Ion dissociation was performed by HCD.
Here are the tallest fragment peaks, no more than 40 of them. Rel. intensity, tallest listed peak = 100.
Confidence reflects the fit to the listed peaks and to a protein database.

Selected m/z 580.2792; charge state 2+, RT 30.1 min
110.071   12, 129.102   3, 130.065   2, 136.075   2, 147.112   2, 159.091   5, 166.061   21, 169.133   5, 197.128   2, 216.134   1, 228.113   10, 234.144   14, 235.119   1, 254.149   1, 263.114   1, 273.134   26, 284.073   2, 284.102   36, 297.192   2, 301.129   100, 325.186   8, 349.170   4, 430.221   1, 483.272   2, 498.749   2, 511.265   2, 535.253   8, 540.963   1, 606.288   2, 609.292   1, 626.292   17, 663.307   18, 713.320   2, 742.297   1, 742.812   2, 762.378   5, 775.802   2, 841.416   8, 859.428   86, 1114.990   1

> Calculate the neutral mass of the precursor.
From (m/z − 1.00728) × 2 we get 1158.544 Da.

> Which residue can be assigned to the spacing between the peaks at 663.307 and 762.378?
Spacing 99.071 -> valine (V), residue mass 99.068.

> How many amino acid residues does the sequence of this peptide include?
Residues: 10.

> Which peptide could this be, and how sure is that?
  YHPVGAWDSK - 0.99

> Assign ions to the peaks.
y1 = 147.11, y2 = 234.14, y3 = 349.17, y4 = 535.25, y5 = 606.29, y6 = 663.31, y7 = 762.38, y8 = 859.43, y8++ = 430.22, y9++ = 498.75, b2 = 301.13, y1-H2O = 129.10, y2-H2O = 216.13, y8-H2O = 841.42, a2 = 273.13, internal-PV-CO = 169.13, internal-PV = 197.13, internal-HP = 235.12, internal-PVG = 254.15, internal-PVGA = 325.19, internal-PVGAW = 511.27, internal-PVGAWD = 626.29, imm H = 110.07, imm Y = 136.08, imm W = 159.09

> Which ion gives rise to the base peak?
m/z 301.129 corresponds to b2, i.e. the first 2 residues (YH), charge 1+.

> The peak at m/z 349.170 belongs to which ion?
The peak at m/z 349.170 belongs to y3, i.e. the last 3 residues (DSK), charge 1+.